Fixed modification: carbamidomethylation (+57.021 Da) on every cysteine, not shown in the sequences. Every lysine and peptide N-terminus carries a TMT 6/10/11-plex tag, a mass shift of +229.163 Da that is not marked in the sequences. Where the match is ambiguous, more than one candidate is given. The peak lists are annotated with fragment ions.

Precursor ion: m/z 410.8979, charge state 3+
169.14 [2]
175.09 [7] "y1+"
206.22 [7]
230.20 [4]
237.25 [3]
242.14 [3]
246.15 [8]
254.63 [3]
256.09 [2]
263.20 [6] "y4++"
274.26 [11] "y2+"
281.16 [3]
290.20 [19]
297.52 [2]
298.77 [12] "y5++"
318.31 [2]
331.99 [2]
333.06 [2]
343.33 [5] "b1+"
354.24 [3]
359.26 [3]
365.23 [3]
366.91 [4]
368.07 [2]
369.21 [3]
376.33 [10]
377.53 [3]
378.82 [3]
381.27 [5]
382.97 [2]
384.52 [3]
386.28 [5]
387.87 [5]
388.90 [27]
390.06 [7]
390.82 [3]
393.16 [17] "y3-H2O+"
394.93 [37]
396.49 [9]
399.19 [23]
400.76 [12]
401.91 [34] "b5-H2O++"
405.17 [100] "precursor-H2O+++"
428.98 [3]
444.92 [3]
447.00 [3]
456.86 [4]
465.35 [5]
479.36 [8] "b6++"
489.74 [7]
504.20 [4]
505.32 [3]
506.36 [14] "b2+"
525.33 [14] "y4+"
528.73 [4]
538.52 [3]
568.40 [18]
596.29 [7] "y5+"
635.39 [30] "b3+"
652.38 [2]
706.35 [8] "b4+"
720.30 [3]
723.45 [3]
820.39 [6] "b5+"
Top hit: LYEANHVR (very strong)
Formula: C52[13C]4H88N15[15N]O15 | Error: -0.1 ppm | Explained intensity: 49% | Backbone bonds with an ion: 7 of 7 | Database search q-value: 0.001 | Precursor neutral mass: 1229.672 Da | Cleavage: one end was not made by the enzyme

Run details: Source organism: Mus musculus. Sample details: material: liver; strain: Collaborative Cross inbred strains (mixed); mixed: 10 Collaborative Cross mice of both sexes plus pooled reference channel. Proteolysis was carried out with trypsin. The mass spectrometer used was Orbitrap Fusion Lumos, with CID as the fragmentation method. Low-resolution MS/MS; allow 0.5 m/z on fragment masses.